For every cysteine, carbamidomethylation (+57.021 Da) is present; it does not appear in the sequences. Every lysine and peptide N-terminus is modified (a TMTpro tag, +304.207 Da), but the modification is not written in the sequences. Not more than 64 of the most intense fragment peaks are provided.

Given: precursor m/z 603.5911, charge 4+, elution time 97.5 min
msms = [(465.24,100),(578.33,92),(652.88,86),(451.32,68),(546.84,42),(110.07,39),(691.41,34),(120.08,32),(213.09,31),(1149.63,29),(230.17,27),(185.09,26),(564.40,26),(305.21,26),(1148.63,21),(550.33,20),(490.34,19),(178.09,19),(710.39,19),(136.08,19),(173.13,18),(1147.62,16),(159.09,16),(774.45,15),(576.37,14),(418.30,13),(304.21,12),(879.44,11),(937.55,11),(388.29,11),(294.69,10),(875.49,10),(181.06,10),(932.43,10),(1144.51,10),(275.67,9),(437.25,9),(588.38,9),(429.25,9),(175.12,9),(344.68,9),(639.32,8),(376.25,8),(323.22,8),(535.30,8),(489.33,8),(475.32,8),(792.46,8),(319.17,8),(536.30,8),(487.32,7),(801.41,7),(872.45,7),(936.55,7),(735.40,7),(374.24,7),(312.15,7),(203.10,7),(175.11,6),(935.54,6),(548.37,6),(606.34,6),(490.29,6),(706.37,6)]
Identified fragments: 451.32: y1 +K, 304.21: y2^2 +R, 546.84: y7^2, 652.88: y9^2 +PD, 710.39: y10^2 +D, 465.24: b1 +C, 578.33: b2 +I, 691.41: b3 +L, 792.46: b4 +T, 774.45: b4-H2O, 875.49: b5-H2O, 437.25: a1, 550.33: a2, 175.11: int TT-CO, 185.09: int DP-CO, 203.10: int TT, 213.09: int DP, 312.15: int VDP, 305.21: tag ion
Sequence: CILTTVDPDTGVIDRK - high
Chemical formula: C92[13C]14H181N23[15N]4O33S
Calculated mass: 2410.3387 Da
Mass error: -1.4 ppm
Intensity explained: 52%
Backbone bonds with an ion: 9 of 15
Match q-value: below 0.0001
Protein match: Mitochondrial amidoxime reducing component 2 (MTARC2, Q969Z3)
Residues: 272-287
Species: Homo sapiens

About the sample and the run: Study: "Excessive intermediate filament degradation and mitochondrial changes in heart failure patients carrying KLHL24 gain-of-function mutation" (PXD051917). This one is from Homo sapiens. Proteins were proteolysed with trypsin. Run on Orbitrap Exploris 480, fragmented with HCD.